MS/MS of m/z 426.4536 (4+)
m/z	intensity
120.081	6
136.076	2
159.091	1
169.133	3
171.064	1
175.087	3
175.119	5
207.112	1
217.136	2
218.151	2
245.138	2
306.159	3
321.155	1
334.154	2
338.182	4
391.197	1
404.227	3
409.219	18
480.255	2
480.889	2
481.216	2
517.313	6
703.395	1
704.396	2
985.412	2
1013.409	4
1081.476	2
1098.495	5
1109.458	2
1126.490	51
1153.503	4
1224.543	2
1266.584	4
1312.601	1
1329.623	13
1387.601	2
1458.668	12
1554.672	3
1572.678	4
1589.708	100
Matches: {"LMEQLVYPNPAAYR with a calcium ion in place of two protons (+37.947 Da) (unlocalised)": "strong, 90%"}
Precursor neutral mass: 1701.785 Da
Annotated peaks: 1589.71 = y13; 1126.49 = b9; 409.22 = y3; 1458.67 = y12; 1098.50 = a9; 175.12 = y1; 338.18 = y2; 1572.68 = y13-17; 1109.46 = b9-17; 480.26 = y4; 136.08 = imm(Y); 217.14 = a2; 321.16 = y2-17

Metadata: Sample from Arabidopsis thaliana. Recorded for this sample: strain: Col-0; material: root; treatment: biotin 150 µM, 1 h; extract: streptavidin pull-down of biotinylated proteins. Cleavage enzyme: trypsin. For these measurements the instrument was Q Exactive HF. Fragment m/z values are singly charged equivalents where a charge could be assigned, and as recorded otherwise.